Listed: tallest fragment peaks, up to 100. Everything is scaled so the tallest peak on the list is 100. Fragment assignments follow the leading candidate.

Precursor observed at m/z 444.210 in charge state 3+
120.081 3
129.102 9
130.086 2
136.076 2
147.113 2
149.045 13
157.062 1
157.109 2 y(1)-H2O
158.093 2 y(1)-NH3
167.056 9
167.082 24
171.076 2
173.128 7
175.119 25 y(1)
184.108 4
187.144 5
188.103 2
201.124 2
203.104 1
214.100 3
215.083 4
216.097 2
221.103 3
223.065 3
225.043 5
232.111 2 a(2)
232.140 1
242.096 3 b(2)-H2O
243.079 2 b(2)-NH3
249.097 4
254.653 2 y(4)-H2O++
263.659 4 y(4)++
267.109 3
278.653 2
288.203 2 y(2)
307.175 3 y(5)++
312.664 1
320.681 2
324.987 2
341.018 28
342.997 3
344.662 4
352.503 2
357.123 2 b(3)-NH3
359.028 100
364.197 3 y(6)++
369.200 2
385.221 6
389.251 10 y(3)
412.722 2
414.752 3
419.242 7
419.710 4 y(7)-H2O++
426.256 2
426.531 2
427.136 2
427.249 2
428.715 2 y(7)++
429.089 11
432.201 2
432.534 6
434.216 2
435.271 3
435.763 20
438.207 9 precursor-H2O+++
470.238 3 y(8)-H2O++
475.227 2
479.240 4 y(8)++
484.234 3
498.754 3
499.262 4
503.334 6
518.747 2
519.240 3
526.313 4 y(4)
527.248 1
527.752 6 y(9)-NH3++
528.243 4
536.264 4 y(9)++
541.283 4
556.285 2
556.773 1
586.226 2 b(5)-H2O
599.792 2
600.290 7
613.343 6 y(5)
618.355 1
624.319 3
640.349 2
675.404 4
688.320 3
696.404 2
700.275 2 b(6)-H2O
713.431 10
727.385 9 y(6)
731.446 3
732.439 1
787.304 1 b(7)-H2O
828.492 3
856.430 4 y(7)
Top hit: QMNTENSHTLR (confidence 99%)
Modified residues: none
Molecular formula: C52H87N19O20S
Calculated monoisotopic mass: 1329.6095 Da
Share of listed intensity explained: 23%
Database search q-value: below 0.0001
Organism: Dicentrarchus labrax
Probably mixed in: RLDLSKR (2+), giving b(3) 385.221, y(4) 503.334, y(5) 618.355, b(6) 713.431, y(6) 731.446

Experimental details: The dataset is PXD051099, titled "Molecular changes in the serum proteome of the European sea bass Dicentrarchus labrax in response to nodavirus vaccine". Sample source (organism): Dicentrarchus labrax. Recorded for this sample: material: blood serum. The protease used was trypsin. Measured on Orbitrap Exploris 480.